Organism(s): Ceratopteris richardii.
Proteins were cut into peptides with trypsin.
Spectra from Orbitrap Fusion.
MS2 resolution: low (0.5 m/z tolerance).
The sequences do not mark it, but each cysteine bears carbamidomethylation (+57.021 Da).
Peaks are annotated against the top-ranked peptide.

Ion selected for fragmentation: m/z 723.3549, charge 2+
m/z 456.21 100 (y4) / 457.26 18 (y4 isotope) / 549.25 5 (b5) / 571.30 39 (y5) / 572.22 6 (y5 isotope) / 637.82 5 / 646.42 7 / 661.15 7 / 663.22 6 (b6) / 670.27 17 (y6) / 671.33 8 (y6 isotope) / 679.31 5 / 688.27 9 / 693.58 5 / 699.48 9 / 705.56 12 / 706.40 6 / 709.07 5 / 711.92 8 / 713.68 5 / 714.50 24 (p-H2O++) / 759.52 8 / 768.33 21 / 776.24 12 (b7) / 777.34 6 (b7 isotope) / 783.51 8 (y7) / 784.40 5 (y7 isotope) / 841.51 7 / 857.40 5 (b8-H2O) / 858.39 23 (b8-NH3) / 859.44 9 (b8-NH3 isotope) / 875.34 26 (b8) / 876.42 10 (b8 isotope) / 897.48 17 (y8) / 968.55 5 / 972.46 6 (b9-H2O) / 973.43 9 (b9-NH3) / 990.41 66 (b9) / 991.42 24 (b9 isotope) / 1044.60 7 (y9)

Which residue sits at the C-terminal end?
Arginine, R.

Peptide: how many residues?
Residues: 13.

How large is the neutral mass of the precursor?
Evaluating 2 × (m/z − 1.00728) gives 1444.695 Da.

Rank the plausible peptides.
DTANFNLVDPPSR (99%)

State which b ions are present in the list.
b5, b6, b7, b8 and b9.